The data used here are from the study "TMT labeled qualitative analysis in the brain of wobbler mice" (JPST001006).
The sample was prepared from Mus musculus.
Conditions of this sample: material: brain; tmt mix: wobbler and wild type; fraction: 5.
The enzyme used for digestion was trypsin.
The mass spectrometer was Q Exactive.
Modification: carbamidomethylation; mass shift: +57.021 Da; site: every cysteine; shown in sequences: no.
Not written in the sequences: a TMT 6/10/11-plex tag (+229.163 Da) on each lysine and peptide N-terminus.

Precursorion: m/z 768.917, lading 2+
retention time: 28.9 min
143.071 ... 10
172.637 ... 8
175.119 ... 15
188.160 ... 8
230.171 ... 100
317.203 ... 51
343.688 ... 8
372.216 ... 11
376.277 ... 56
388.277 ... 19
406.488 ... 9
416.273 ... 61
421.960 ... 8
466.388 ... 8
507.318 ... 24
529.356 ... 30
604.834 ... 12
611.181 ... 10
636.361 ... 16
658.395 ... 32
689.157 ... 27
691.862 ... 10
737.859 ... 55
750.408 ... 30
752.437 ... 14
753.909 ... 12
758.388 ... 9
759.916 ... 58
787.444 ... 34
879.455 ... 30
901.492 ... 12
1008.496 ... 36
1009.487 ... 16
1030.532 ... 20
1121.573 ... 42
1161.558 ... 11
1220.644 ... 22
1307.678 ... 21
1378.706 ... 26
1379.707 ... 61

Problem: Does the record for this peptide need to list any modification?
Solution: No, there is none to report.

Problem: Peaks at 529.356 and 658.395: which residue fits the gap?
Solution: Measured gap 129.039 versus residue mass 129.043: a match to glutamate (E).

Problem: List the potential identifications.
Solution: SVIEENEMK, probability 0.99

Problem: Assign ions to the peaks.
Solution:
m/z 230.171: intact tag
m/z 317.203: b1
m/z 376.277: y1
m/z 388.277: a2
m/z 416.273: b2
m/z 507.318: y2
m/z 529.356: b3
m/z 636.361: y3
m/z 658.395: b4
m/z 750.408: y4
m/z 759.916: precursor-H2O²⁺
m/z 787.444: b5
m/z 879.455: y5
m/z 901.492: b6
m/z 1008.496: y6
m/z 1030.532: b7
m/z 1121.573: y7
m/z 1161.558: b8
m/z 1220.644: y8

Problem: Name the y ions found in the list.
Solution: y1, y2, y3, y4, y5, y6, y7 and y8.

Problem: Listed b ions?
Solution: b1, b2, b3, b4, b5, b6, b7 and b8.

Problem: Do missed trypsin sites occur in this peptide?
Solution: None present.

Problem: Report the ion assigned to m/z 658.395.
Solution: That peak, m/z 658.395, is b4: the first 4 residues (SVIE), charge 1+.